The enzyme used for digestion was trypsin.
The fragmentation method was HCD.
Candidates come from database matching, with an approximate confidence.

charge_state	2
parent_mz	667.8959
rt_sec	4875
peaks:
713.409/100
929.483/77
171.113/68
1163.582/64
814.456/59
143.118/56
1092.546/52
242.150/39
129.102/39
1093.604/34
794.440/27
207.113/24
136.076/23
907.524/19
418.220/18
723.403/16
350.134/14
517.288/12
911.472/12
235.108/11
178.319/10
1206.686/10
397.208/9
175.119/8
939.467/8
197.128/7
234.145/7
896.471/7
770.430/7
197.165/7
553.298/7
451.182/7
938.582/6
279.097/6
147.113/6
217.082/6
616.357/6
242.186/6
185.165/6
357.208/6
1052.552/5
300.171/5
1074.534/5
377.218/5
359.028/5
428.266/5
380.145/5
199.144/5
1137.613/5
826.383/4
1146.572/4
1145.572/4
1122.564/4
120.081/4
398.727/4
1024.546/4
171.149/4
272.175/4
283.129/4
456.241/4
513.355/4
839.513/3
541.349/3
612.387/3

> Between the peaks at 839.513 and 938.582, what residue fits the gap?
The difference is 99.069, which corresponds to valine (V), residue mass 99.068.

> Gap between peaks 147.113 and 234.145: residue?
A difference of 87.032 is observed; it matches serine (S), residue mass 87.032.

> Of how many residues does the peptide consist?
12 residues in total.

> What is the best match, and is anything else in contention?
KIWLAGLGVYSK [confident]

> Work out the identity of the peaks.
129.102 [y1-H2O], 136.076 [imm Y], 147.113 [y1], 234.145 [y2], 242.186 [b2], 397.208 [y3], 428.266 [b3], 513.355 [a4], 541.349 [b4], 553.298 [y5], 612.387 [b5], 723.403 [y7], 794.440 [y8], 839.513 [b8], 907.524 [y9], 938.582 [b9], 1093.604 [y10], 1206.686 [y11]
Another precursor seems to contribute: AVAYDTPVVGWR (2+), giving 171.113 [b2], 175.119 [y1], 242.150 [b3], 418.220 [y3], 517.288 [y4], 616.357 [y5], 713.409 [y6], 814.456 [y7], 929.483 [y8], 1092.546 [y9], 1163.582 [y10]